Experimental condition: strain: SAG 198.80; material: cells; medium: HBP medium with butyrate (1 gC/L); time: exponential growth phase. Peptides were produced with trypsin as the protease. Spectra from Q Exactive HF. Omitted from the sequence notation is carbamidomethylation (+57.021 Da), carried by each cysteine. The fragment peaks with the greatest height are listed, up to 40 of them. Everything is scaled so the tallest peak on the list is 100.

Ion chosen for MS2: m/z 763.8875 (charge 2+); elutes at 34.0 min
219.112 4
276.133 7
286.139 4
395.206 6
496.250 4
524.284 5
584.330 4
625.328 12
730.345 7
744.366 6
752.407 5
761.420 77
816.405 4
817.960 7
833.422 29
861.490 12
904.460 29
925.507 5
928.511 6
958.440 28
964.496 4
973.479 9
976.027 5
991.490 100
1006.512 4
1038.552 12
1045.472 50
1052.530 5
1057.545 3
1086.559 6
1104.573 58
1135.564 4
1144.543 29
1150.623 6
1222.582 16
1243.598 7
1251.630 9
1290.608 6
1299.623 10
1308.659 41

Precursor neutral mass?
It comes to 1525.760 Da, via (m/z − 1.00728) × 2.

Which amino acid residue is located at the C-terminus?
Arginine (R)

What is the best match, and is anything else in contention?
AFGFLSAAHTYVSR
ID confidence: 0.99
Alternative assignments: none found

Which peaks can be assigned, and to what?
219.112: b2; 276.133: b3; 496.250: y9++; 524.284: y4; 625.328: y5; 833.422: y7; 904.460: y8; 973.479: y9-H2O; 991.490: y9; 1086.559: y10-H2O; 1104.573: y10; 1308.659: y12

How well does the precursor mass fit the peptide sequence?
Against the calculated m/z of 763.8912, the error is -4.8 ppm.

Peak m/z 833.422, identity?
m/z 833.422 = y7; the last 7 residues (AHTYVSR), charge 1+.